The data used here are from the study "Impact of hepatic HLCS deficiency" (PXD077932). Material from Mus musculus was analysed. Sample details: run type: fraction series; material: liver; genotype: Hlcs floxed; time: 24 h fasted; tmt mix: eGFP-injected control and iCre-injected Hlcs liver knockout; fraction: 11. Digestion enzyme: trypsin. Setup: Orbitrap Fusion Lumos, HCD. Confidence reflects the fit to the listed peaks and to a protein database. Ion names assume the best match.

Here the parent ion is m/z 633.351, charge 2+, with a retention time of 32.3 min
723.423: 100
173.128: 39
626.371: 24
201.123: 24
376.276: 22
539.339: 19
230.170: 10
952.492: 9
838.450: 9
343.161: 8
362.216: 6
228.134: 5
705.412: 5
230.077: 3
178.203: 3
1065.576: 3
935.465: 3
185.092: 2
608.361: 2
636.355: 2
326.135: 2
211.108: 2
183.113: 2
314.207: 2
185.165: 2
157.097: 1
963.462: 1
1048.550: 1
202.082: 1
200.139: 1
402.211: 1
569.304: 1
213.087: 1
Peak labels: 376.28 -> y(1) +K[+229.1629], 539.34 -> y(2) +Y, 626.37 -> y(3) +S, 723.42 -> y(4) +P, 362.22 -> y(4)^2, 838.45 -> y(5) +D, 952.49 -> y(6) +N, 1065.58 -> y(7) +I, 201.12 -> b(2) +TV, 314.21 -> b(3) +I, 608.36 -> y(3)-18, 705.41 -> y(4)-18, 935.47 -> y(6)-17, 1048.55 -> y(7)-17, 183.11 -> b(2)-18, 173.13 -> a(2), 157.10 -> int(PS-28), 185.09 -> int(PS), 200.14 -> int(IN-28), 202.08 -> int(ND-28), 213.09 -> int(DP), 228.13 -> int(IN), 230.08 -> int(ND), 343.16 -> int(IND), 230.17 -> intact tag
Match: TVINDPSYK[+229.1629]
Confidence in the match: 99%
PTMs: a TMT 6/10/11-plex tag on K9; Elemental formula: C54[13C]4H93N12[15N]O18; Theoretical neutral mass: 1264.6866 Da; Share of listed intensity explained: 96%; Bond coverage: 7 of 8; Measured neutral mass: 1264.687 Da; Order not shown by the fragments: T1-V2